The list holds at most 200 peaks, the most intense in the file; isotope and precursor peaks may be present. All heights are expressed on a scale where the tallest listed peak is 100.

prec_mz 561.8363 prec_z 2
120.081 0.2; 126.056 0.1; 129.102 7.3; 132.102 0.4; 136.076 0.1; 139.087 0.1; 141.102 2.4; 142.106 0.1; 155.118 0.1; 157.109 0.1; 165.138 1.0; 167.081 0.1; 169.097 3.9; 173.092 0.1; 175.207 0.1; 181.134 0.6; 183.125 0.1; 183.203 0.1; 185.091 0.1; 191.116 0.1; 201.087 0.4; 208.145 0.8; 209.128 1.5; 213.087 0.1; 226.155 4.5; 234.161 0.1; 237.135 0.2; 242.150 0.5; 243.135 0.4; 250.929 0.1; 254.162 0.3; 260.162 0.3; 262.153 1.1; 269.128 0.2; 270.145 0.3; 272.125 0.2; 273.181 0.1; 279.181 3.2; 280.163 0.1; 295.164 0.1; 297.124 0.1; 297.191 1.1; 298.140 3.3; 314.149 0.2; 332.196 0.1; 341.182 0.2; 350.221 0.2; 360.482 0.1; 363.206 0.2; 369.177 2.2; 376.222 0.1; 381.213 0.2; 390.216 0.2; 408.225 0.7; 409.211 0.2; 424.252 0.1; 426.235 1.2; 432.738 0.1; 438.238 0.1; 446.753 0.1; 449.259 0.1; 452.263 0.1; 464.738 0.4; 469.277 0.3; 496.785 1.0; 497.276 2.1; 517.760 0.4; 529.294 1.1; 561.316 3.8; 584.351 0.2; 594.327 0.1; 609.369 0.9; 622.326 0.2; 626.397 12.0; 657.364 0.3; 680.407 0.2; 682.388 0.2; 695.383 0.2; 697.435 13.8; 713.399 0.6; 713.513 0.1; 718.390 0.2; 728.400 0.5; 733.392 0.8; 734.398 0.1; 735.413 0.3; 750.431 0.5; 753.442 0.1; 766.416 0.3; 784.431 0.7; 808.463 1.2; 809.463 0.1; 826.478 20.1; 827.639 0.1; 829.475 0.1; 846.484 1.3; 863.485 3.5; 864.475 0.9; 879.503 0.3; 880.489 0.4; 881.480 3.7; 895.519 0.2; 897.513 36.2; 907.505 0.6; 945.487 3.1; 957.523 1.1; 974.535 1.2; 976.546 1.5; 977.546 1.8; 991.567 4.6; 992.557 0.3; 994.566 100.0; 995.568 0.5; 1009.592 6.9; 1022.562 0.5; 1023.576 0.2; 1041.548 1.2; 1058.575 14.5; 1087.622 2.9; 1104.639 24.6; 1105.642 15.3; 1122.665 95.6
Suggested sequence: KPAEAPRLQL
Probability correct: 0.99
PTMs: none | Molecular formula: C50H87N15O14 | Monoisotopic mass: 1121.6557 Da | Explained intensity: 75% | Cleavages seen: 9 of 9 | Protein's organism: Homo sapiens | Observed mass: 1121.658 Da
Assigned peaks: y9 = 994.566, p = 1122.665, y8 = 897.513, y7 = 826.478, y6 = 697.435, y5 = 626.397, b9 = 991.567, b2 = 226.155, internal PA = 169.097, internal PAE = 298.140, b3-H2O = 279.181, internal PA-CO = 141.102, internal PAEA = 369.177, b5 = 497.276, y9-NH3 = 977.546, b2-NH3 = 209.128, b8-NH3 = 846.484, b9-NH3 = 974.535, b4 = 426.235, y7-H2O = 808.463, b3 = 297.191, y5-NH3 = 609.369, b2-H2O = 208.145, b7-NH3 = 733.392, b4-H2O = 408.225, y9 isotope = 995.568, y2-H2O = 242.150, b7 = 750.431, y8-NH3 = 880.489, internal AE = 201.087, y2-NH3 = 243.135, y1 = 132.102, y2 = 260.162, internal PR = 254.162, a5 = 469.277, y8-H2O = 879.503, internal PAEAPR = 622.326, b4-NH3 = 409.211, y6-NH3 = 680.407, internal AEA = 272.125, b6 = 594.327, b3-NH3 = 280.163, y8^2 = 449.259, y7-H2O isotope = 809.463, internal AE-CO = 173.092, b7-NH3 isotope = 734.398, internal PA-CO isotope = 142.106

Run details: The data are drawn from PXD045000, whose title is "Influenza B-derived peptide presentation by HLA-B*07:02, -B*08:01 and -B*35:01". The sample derives from Homo sapiens. Protease: none. Mass spectrometer: Q Exactive.